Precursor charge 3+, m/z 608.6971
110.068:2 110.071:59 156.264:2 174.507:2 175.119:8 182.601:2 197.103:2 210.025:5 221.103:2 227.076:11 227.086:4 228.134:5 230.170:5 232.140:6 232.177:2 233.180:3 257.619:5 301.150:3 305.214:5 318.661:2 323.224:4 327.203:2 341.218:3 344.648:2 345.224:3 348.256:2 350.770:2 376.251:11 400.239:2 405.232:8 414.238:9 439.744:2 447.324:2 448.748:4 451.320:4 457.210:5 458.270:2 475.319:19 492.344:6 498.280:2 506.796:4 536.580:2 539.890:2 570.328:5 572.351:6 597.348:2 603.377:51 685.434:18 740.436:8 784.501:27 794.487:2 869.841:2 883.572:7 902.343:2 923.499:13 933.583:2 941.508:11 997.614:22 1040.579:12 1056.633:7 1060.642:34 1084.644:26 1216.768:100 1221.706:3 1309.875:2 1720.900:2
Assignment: (tmtpro)-AVQHSNVVINLIGR, probability 99%
Modifications: a TMTpro tag on the N-terminus; Molecular formula: C74[13C]7H139N23[15N]2O22; Calculated mass: 1823.0702 Da; Matched intensity: 59%; Bond coverage: 12 of 13; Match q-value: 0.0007; Observed mass: 1823.069 Da
Fragment matches: 110.071 = imm. H, 175.119 = y1, 228.134 = VQ internal, 232.140 = y2, 301.150 = SNV internal, 305.214 = intact tag, 327.203 = VIN internal, 341.218 = INL internal, 345.224 = y3, 348.256 = a1, 376.251 = b1, 405.232 = b5-18^2+, 414.238 = b5^2+, 447.324 = a2, 475.319 = b2, 570.328 = b8^2+, 572.351 = y5, 603.377 = b3, 685.434 = y6, 740.436 = b4, 784.501 = y7, 883.572 = y8, 923.499 = b6-18, 941.508 = b6, 997.614 = y9, 1040.579 = b7, 1084.644 = y10, 1221.706 = y11

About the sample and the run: The material is from Rattus norvegicus. Experimental condition: material: primary neurons. The sample was digested using trypsin. The data come from Orbitrap Exploris 480. Note that fragments of known charge are reported as if singly charged.